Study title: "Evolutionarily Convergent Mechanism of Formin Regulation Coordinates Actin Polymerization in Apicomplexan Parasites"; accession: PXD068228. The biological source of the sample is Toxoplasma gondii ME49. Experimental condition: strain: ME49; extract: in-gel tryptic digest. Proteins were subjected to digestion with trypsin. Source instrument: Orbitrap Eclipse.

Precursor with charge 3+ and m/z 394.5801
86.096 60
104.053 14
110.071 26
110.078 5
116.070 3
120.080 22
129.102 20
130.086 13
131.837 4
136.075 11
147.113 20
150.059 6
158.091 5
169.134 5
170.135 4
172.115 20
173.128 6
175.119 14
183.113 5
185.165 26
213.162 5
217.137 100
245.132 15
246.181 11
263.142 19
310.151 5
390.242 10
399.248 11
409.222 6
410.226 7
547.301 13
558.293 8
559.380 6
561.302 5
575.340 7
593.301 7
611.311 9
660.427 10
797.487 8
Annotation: 86.096 is L/I immonium | 110.071 is H immonium | 129.102 is y1-H2O | 130.086 is y1-NH3 | 147.113 is y1 | 185.165 is a2 | 213.162 is b2 | 246.181 is y2 | 310.151 is int. TAH | 390.242 is y7-H2O 2+ | 399.248 is y7 2+ | 409.222 is int. VTAH | 559.380 is y5 | 660.427 is y6 | 797.487 is y7
Peptide: IVTAHTSLIVK [high, 99%]
PTMs: none; Calculated mass: 1180.7180 Da; Precursor error: +0.4 ppm; Intensity explained: 43%; Backbone bonds with an ion: 6 of 10; Protein: CCT-theta (TGME49_287500, S8F8T7); Measured neutral mass: 1180.718 Da